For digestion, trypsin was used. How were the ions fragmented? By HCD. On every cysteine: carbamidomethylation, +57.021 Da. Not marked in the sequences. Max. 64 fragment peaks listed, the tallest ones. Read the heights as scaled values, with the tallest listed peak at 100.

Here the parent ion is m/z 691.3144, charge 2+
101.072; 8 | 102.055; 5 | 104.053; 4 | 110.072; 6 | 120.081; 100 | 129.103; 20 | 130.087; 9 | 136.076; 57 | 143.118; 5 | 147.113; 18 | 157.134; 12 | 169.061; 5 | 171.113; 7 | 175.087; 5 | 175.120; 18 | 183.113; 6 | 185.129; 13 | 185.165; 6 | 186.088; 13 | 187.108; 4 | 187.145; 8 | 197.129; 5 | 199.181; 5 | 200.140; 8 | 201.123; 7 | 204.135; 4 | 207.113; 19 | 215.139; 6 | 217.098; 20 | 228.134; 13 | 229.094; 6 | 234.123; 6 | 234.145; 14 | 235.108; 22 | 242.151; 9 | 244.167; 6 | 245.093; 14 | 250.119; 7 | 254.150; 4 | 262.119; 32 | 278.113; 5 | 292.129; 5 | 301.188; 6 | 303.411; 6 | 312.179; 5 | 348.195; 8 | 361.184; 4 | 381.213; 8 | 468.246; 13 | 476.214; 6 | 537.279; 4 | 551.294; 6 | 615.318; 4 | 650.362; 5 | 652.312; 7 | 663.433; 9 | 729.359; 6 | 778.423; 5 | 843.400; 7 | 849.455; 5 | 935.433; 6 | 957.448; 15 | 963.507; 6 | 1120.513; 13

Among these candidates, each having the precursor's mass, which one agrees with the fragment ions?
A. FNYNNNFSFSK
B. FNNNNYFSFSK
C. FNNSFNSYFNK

The answer is A. Matched b and y ions by option: 10 for A, 7 for B and 3 for C.

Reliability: confident
Ions assigned: 120.081: imm F, 136.076: imm Y, 262.119: b2+, 235.108: int(FS), 129.103: y1-H2O+, 217.098: int(FS-H2O), 207.113: int(FS-CO), 147.113: y1+, 957.448: y8+, 234.145: y2+, 245.093: b2-NH3+, 1120.513: y9+, 468.246: y4+, 130.087: y1-NH3+, 381.213: y3+, 843.400: y7+, 250.119: int(NY-CO), 729.359: y6+, 229.094: int(NN), 234.123: a2+, 278.113: int(NY), 615.318: y5+